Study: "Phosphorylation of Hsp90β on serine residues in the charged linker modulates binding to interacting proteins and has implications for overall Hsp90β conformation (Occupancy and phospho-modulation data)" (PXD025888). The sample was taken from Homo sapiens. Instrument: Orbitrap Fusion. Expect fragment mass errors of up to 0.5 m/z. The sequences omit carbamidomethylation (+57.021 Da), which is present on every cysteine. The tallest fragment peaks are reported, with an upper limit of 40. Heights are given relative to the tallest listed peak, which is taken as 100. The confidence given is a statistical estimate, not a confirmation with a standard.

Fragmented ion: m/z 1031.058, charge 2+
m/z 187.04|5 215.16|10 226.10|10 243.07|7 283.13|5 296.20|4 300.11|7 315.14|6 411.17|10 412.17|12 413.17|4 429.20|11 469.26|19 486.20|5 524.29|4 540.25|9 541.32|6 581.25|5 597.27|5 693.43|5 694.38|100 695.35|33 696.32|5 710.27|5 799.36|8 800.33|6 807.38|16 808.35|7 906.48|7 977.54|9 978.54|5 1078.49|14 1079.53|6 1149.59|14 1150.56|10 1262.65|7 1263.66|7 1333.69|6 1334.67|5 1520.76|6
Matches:
1. EIADLGEALATAVIPQWQK[+8.0142], 0.99
Modified residues: a heavy SILAC label on K19
Chemical formula: C87[13C]6H149N21[15N]2O29
Monoisotopic mass: 2060.1034 Da
Backbone bonds with an ion: 13 of 18
Source protein: Alanine--tRNA ligase, cytoplasmic (AARS1, P49588)
Neutral mass: 2060.101 Da
Annotated peaks: {"283.13": "y2", "469.26": "y3", "597.27": "y4", "694.38": "y5", "807.38": "y6", "906.48": "y7", "977.54": "y8", "1078.49": "y9", "540.25": "y9++", "1149.59": "y10", "1262.65": "y11", "1333.69": "y12", "243.07": "b2", "429.20": "b4", "799.36": "b8", "296.20": "b3-H2O", "411.17": "b4-H2O", "412.17": "b4-NH3", "524.29": "b5-H2O", "581.25": "b6-H2O", "710.27": "b7-H2O", "215.16": "a2", "226.10": "b2-NH3 or y3-H2O++", "413.17": "b4-NH3 isotope", "695.35": "y5 isotope", "808.35": "y6 isotope", "978.54": "y8 isotope", "1079.53": "y9 isotope", "1150.56": "y10 isotope", "1263.66": "y11 isotope", "1334.67": "y12 isotope"}